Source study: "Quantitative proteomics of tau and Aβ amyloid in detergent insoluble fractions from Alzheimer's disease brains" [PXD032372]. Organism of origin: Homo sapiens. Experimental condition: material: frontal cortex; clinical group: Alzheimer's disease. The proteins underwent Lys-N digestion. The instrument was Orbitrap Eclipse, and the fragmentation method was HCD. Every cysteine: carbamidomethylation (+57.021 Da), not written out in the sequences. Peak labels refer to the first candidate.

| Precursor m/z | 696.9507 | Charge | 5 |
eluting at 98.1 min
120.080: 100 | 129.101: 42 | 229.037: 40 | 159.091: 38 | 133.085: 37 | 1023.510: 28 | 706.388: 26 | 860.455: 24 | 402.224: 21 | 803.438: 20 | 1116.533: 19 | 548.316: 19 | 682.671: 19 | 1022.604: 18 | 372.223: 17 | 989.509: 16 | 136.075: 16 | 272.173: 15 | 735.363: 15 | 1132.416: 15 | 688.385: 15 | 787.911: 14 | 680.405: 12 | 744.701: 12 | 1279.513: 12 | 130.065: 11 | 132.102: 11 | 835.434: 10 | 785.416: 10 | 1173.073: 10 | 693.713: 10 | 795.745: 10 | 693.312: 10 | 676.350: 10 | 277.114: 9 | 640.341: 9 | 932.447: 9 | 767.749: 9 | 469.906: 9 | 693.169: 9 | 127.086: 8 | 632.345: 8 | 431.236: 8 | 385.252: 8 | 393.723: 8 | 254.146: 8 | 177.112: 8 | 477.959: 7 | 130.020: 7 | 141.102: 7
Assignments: imm. F 120.080, imm. Y 136.075, imm. W 159.091, y2 272.173, y3 385.252, y7(2+) 402.224, y4 548.316, y5-17 632.345, b19(3+) 682.671, y6-18 688.385, y6 706.388, b20(3+) 744.701, y7-18 785.416, b14(2+) 787.911, y7 803.438, y8 860.455, y9 989.509, b19(2+) 1023.510, b20(2+) 1116.533, b21(2+) 1173.073
Best match: KALLDFEDKDGDKVVAGDEWLFEGPGTYIPR
Assignment confidence: 90%
PTMs: none | Calculated monoisotopic mass: 3479.7249 Da | Precursor error: -2.2 ppm | Intensity explained: 52% | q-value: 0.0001 | Protein: Major vault protein (MVP, Q14764) | Residues: 124-154 | Protein's organism: Homo sapiens | Observed mass: 3479.717 Da | Order not fixed by the main ion series: K1-V14, V15-E19, G26-T27, P30-R31